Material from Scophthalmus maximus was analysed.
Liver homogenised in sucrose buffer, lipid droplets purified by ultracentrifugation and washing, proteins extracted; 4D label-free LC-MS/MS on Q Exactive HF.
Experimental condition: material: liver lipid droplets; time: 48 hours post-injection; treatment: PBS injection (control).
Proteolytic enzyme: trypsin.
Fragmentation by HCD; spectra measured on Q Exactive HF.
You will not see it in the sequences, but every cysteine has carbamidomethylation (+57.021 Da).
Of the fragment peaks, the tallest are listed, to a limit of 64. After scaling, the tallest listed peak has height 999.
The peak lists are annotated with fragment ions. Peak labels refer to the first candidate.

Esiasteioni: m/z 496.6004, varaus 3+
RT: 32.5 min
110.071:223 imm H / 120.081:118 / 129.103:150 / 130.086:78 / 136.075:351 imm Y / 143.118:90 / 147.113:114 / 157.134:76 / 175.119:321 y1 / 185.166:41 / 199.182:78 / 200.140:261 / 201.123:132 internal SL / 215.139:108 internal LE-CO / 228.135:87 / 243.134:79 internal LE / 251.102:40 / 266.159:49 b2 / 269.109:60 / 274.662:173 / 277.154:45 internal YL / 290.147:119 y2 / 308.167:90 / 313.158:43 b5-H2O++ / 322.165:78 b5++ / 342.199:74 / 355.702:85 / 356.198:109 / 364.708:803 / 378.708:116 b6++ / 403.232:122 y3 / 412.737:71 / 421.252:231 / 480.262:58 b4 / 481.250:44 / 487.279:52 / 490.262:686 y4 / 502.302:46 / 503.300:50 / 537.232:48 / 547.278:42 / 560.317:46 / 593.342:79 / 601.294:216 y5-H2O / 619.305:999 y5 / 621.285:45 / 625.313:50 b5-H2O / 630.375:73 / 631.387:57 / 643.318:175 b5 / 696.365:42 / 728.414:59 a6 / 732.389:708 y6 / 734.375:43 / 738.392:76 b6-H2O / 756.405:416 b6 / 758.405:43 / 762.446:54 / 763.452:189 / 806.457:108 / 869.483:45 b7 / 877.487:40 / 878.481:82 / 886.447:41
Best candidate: HKVDYLLESLDR, probability 99%
Formula: C66H106N18O21 | Calculated mass: 1486.7780 Da | Intensity explained: 57% | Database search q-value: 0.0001 | Measured neutral mass: 1486.779 Da